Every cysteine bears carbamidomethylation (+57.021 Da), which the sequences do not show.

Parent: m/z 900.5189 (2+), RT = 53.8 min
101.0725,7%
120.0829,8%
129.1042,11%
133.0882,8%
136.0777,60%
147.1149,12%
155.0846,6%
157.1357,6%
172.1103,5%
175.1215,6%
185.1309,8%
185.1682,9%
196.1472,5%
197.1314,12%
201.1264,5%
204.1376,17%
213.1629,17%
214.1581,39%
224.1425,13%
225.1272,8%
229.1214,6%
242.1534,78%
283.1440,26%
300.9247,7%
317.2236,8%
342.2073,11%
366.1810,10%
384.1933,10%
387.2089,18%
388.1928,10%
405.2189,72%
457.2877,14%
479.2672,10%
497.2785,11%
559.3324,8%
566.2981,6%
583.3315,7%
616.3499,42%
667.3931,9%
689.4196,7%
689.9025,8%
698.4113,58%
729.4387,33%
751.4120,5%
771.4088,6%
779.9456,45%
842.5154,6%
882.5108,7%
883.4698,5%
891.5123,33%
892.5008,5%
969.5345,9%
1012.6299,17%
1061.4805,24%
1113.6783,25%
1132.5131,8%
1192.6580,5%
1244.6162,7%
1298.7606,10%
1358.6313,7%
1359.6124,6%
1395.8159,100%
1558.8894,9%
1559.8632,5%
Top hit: QLYPGQTIGIIGGGQLGK (firm)
Modifications: none
Chemical formula: C81H134N22O24
Precursor error: +16.2 ppm
Bonds covered: 12 of 17
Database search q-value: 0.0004
Source protein: N5-carboxyaminoimidazole ribonucleotide synthase (purK, A0A1D2K8D7)
Taxon: Brochothrix thermosphacta
Order not shown by the fragments: Q1-L2, G5-Q6, I8-G9, G13-Q15
Fragment assignments: 101.07 -> a1, 129.10 -> y1-H2O, 136.08 -> imm(Y), 147.11 -> y1, 155.08 -> PG internal, 204.14 -> y2, 214.16 -> a2, 224.14 -> b2-H2O, 225.13 -> b2-NH3, 242.15 -> b2, 283.14 -> PGQ internal, 317.22 -> y3, 384.19 -> PGQT internal, 387.21 -> b3-H2O, 388.19 -> b3-NH3, 405.22 -> b3, 497.28 -> PGQTI internal, 559.33 -> y6, 616.35 -> y7, 689.90 -> y15-NH3^2, 698.41 -> y15^2, 729.44 -> y8, 779.95 -> y16^2, 842.52 -> y9, 882.51 -> y10-NH3, 891.51 -> p-H2O^2, 1012.63 -> y11, 1113.68 -> y12, 1298.76 -> y14, 1395.82 -> y15, 1558.89 -> y16

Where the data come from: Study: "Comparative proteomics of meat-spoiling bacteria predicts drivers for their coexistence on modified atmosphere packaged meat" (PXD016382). Experimental condition: material: bacterial cells; medium: meat simulation medium; time: exponential growth phase. The digesting enzyme was trypsin. The fragmentation method was HCD, and the measurements were made on Q Exactive HF-X.